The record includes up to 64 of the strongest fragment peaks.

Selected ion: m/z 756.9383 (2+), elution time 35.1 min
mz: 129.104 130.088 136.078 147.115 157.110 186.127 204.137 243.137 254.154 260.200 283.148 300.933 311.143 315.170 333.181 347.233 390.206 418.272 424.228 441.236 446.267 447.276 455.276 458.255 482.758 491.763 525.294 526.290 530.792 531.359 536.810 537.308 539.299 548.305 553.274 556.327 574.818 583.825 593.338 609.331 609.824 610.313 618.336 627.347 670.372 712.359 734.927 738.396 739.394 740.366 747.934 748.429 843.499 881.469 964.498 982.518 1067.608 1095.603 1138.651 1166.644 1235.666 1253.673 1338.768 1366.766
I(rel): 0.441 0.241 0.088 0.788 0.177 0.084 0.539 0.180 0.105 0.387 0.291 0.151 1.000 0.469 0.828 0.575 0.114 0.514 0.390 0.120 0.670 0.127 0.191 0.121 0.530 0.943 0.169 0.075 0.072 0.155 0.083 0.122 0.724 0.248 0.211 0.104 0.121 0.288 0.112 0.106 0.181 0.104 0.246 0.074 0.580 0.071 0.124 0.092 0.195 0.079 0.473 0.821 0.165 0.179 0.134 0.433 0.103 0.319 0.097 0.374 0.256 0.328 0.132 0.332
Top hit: RQAVTNPNTIASIK
Reliability: high, 99%
Modified residues: none
Chemical formula: C64H113N21O21
Theoretical neutral mass: 1511.8420 Da
Precursor mass error: +13.2 ppm
Share of listed intensity explained: 63%
Source protein: Chaperone protein DnaK (dnaK, A0AAW8R8X6)
Species: Carnobacterium divergens
Peak identities:
* 491.763 = b9^2
* 748.429 = p-NH3^2
* 147.115 = y1
* 539.299 = b5-NH3
* 670.372 = b6
* 347.233 = y3
* 482.758 = b9-H2O^2
* 418.272 = y4
* 747.934 = p-H2O^2
* 315.170 = internal VTN
* 129.104 = y1-H2O
* 982.518 = b9
* 260.200 = y2
* 1166.644 = b11
* 1366.766 = b13
* 1253.673 = b12
* 1095.603 = b10
* 583.825 = b11^2
* 1235.666 = b12-H2O
* 548.305 = b10^2
* 618.336 = b12-H2O^2
* 130.088 = y1-NH3
* 455.276 = b4
* 881.469 = b8
* 843.499 = y8
* 531.359 = y5
* 1338.768 = a13
* 574.818 = b11-H2O^2
* 441.236 = b8^2
* 556.327 = b5
* 1067.608 = a10
* 1138.651 = a11
* 627.347 = b12^2

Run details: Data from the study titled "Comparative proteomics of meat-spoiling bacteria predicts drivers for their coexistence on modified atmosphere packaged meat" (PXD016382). Conditions of this sample: material: bacterial cells; medium: meat simulation medium; time: exponential growth phase. Enzyme: trypsin. Peptides were fragmented with HCD and the spectra were recorded on Q Exactive HF-X.